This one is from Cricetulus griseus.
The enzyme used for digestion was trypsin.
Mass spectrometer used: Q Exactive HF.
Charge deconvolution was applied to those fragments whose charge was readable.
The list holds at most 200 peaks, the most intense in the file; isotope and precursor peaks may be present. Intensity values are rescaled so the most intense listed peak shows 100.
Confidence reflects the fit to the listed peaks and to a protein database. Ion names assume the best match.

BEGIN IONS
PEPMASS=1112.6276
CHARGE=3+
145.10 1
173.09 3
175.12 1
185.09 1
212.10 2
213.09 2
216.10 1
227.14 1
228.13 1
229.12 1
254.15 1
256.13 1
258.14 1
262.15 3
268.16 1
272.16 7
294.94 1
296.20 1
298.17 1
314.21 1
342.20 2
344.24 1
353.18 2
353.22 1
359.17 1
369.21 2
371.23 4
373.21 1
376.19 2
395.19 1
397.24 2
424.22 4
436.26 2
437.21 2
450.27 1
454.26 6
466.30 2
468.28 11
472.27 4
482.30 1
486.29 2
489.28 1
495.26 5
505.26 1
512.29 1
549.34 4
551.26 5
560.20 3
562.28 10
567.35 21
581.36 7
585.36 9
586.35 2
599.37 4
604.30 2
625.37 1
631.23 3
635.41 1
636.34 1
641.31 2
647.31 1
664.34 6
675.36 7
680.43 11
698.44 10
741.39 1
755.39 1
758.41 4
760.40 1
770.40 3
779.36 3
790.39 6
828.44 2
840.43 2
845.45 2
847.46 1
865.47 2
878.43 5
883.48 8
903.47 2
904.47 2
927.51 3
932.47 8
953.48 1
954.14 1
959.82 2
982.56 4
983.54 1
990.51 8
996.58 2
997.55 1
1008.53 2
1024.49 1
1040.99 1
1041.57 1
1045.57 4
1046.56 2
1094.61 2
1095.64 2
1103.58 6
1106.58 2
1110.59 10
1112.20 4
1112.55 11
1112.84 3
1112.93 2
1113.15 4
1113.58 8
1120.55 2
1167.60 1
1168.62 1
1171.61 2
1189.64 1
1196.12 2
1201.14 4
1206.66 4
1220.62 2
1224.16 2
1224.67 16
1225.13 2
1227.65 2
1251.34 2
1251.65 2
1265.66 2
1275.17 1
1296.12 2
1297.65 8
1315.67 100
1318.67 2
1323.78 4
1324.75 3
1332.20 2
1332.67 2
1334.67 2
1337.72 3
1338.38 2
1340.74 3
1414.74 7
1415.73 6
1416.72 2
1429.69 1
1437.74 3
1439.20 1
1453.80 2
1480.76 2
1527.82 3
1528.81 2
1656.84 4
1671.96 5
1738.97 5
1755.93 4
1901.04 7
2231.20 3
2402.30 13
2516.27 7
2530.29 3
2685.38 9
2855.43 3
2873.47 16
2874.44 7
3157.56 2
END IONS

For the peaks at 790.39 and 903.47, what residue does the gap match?
They sit 113.08 apart, and that matches leucine or isoleucine (L/I) (residue mass 113.08).

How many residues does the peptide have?
A total of 32 residues.

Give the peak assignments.
505.26 → y4
562.28 → y5
675.36 → y6
790.39 → y7
903.47 → y8
990.51 → y9
1103.58 → y10
1315.67 → y12
1414.74 → y13
1527.82 → y14
1656.84 → y15
1755.93 → y16
1227.65 → y23^2
173.09 → b2
272.16 → b3
371.23 → b4
472.27 → b5
585.36 → b6
698.44 → b7
258.14 → y2-18
1297.65 → y12-18
254.15 → b3-18
353.22 → b4-18
454.26 → b5-18
567.35 → b6-18
680.43 → b7-18
145.10 → a2
213.09 → int PD
216.10 → int SQ
229.12 → int VE
296.20 → int VTI-18
298.17 → int IPS
314.21 → int VTI
342.20 → int IVE
397.24 → int PSIV
641.31 → int PDLSLD
904.47 → y8 13C
1528.81 → y14 13C

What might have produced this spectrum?
TAVVTIIPSIVSASQIVELVPDLSLDIGTQEK
Match confidence: confident, 99%

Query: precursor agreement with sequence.
The m/z should be 1112.6235 in theory, so the error is +3.7 ppm.

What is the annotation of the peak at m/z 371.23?
The ion observed at m/z 371.23 is b4. It represents the first 4 residues (TAVV), charge 1+.

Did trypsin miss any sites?
There are none.

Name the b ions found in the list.
b2, b3, b4, b5, b6 and b7.